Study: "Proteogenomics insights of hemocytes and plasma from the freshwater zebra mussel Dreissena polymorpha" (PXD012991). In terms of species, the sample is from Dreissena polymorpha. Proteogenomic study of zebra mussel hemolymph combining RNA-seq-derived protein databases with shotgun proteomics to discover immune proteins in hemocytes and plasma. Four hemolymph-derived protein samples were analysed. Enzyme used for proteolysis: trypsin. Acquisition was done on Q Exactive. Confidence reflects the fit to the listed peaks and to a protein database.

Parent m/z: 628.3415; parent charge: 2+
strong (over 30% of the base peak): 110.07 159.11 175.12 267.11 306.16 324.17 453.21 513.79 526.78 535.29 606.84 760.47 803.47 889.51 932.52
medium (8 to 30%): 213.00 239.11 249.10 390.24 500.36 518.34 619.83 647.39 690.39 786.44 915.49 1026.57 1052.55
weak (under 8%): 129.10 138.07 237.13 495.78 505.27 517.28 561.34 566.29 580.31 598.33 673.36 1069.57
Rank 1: SVHELEK[+43.0058]SKR (confidence 0.85); alternatively SVHELEKSK[+43.0058]R (confidence 0.05)
The doubt is over which residue is modified.
Modified residues: carbamylation on K7
Calculated mass: 1254.6680 Da
Bond coverage: 7 of 9
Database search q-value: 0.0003
Source protein: Myosin motor domain-containing protein (DPMN_026642, A0A9D4RDQ0)
Residues: 1419-1428
Organism: Dreissena polymorpha
Neutral mass: 1254.668 Da
Stretches of unproven order: S1-V2, S8-K9
Fragment annotation (best match):
- 110.07: Imm-H
- 159.11: a2
- 175.12: y1
- 237.13: int VH
- 239.11: int HE-CO
- 249.10: int HE-H2O
- 267.11: int HE
- 306.16: b3-H2O
- 324.17: b3
- 390.24: y3
- 453.21: b4
- 526.78: y8-NH3++
- 535.29: y8++
- 561.34: y4
- 566.29: b5
- 619.83: precursor-NH3++
- 673.36: y5-NH3
- 690.39: y5
- 786.44: y6-NH3
- 803.47: y6
- 915.49: y7-NH3
- 932.52: y7
- 1052.55: y8-NH3
- 1069.57: y8